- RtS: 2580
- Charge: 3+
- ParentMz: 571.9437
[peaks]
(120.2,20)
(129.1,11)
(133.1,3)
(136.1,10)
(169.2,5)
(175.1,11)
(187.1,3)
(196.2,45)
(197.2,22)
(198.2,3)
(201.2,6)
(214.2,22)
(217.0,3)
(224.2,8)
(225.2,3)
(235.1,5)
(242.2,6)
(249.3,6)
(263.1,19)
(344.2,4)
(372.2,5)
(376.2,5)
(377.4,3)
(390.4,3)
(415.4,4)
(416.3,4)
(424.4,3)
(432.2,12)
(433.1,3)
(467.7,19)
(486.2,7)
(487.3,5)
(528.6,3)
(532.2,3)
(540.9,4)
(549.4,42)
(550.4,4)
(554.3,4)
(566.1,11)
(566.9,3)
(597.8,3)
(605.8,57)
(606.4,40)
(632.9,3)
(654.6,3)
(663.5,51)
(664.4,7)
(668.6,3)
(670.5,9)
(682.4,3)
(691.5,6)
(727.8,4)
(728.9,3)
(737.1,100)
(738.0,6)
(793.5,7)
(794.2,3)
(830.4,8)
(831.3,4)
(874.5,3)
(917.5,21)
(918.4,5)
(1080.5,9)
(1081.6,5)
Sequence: QIFDLYSC(+57.02)VRPC(+57.02)R
ID confidence: 99%
Could also be: -
Modified residues: carbamidomethylation on C8 and carbamidomethylation on C12
Theoretical neutral mass: 1712.8127 Da
Matched intensity: 60%
Neutral mass: 1712.809 Da
Order not fixed by the main ion series: C8-R10, P11-C12
Ions assigned: imm(F) = 120.2, imm(Y) = 136.1, y1 = 175.1, a2 = 214.2, b2-H2O = 224.2, b2 = 242.2, b3-NH3 = 372.2, y6 2+ = 424.4, y3 = 432.2, y3 13C = 433.1, y7 2+ = 467.7, y8 2+ = 549.4, p-H2O 3+ = 566.1, y9 2+ = 605.8, y10 2+ = 663.5, y5-NH3 = 670.5, y11 2+ = 737.1, y12 2+ = 793.5, y7-NH3 = 917.5, y7-NH3 13C = 918.4, y8-NH3 = 1080.5, y8-NH3 13C = 1081.6

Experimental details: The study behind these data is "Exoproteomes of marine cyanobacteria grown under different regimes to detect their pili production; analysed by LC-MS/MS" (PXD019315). Taxon: Synechococcus sp. Conditions of this sample: strain: WH7803; genotype: wild type; medium: ASW medium. The digest was prepared with trypsin. Instrument used: Orbitrap Fusion. Fragmentation used: HCD. Expect fragment mass errors of up to 0.5 m/z.